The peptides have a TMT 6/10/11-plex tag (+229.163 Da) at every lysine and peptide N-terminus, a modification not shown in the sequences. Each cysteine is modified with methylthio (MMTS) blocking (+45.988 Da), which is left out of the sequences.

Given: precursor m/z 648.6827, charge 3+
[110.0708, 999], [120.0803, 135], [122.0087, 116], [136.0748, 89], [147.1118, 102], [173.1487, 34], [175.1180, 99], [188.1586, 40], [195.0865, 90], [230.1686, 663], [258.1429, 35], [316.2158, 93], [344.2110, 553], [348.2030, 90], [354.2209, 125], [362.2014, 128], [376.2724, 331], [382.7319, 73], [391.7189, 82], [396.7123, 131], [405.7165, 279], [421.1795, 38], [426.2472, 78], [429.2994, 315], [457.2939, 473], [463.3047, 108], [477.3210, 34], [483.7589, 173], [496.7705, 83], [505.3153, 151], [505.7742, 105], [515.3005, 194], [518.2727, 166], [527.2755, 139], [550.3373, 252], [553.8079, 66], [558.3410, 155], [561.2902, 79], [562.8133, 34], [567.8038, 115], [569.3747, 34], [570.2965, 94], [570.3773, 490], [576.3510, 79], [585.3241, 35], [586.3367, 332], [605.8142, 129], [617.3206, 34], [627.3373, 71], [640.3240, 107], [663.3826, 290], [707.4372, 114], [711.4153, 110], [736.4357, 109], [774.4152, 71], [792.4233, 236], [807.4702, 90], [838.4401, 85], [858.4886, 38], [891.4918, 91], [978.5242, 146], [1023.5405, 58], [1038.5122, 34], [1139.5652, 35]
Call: NIIHGSDSVESAEK
Probability correct: 0.99
Modified residues: only the fixed ones | Share of listed intensity explained: 64% | Backbone bonds with an ion: 13 of 13 | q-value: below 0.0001 | Observed mass: 1943.026 Da | Residues whose order the peaks leave open: none
Explained peaks: 110.0708 = Imm-H, 230.1686 = whole tag, 344.2110 = b1, 570.3773 = b3, 457.2939 = b2, 376.2724 = y1, 429.2994 = a2, 663.3826 = y4, 792.4233 = y5, 483.7589 = b7^2+, 518.2727 = b8-H2O^2+, 558.3410 = y3-H2O, 505.3153 = y2, 978.5242 = y7, 527.2755 = b8^2+, 396.7123 = y5^2+, 354.2209 = b4^2+, 567.8038 = b9-H2O^2+, 707.4372 = b4, 316.2158 = a1, 891.4918 = y6, 195.0865 = int HG, 576.3510 = y3, 426.2472 = b6^2+, 382.7319 = b5^2+, 774.4152 = y5-H2O

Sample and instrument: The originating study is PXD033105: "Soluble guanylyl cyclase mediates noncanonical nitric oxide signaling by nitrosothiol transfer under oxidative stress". Species listed for the study: Mus musculus and Rattus norvegicus. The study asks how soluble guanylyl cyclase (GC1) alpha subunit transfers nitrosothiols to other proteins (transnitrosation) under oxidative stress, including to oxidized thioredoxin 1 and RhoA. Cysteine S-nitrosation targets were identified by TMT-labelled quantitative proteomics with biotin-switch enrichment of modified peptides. enzyme=trypsin. Acquisition was done on Q Exactive HF.